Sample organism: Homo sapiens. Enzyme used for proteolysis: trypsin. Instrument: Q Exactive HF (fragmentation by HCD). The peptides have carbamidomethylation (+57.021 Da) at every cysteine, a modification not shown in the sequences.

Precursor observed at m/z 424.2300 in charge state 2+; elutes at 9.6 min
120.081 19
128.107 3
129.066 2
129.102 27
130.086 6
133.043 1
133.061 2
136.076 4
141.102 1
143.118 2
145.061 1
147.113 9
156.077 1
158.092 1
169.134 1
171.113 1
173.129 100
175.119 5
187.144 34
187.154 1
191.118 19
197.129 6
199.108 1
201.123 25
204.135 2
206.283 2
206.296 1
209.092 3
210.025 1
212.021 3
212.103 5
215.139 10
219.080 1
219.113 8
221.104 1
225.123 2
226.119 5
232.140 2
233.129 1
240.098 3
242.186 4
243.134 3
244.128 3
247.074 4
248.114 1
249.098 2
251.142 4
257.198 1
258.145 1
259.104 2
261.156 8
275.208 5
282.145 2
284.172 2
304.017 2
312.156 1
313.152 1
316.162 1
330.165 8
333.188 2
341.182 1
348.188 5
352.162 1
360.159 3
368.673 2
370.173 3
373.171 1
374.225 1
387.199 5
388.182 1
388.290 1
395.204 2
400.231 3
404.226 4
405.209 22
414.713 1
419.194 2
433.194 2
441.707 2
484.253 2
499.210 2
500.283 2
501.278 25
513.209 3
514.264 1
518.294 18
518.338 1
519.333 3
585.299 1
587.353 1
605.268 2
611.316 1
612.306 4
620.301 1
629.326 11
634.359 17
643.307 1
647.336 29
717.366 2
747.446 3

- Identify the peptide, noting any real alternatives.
  SLEIGSNK - 0.99

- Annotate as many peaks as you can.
  y1 at 147.113 | y2 at 261.156 | y3 at 348.188 | y4 at 405.209 | y5 at 518.294 | y6 at 647.336 | b2 at 201.123 | b3 at 330.165 | y1-18 at 129.102 | y1-17 at 130.086 | y2-17 at 244.128 | y4-18 at 387.199 | y4-17 at 388.182 | y5-18 at 500.283 | y6-18 at 629.326 | b3-18 at 312.156 | a2 at 173.129 | int(IG-28) at 143.118 | int(GS) at 145.061 | int(IG) at 171.113 | int(LE-18) at 225.123 | int(LE) at 243.134 | int(IGS) at 258.145 | int(GSN) at 259.104
Apparently also in the isolation window: TLDMIKK (2+, m/z 424.75): b2 at 215.139 | y2 at 275.208 | y3 at 388.290 | y4 at 519.333 | y5 at 634.359 | y6 at 747.446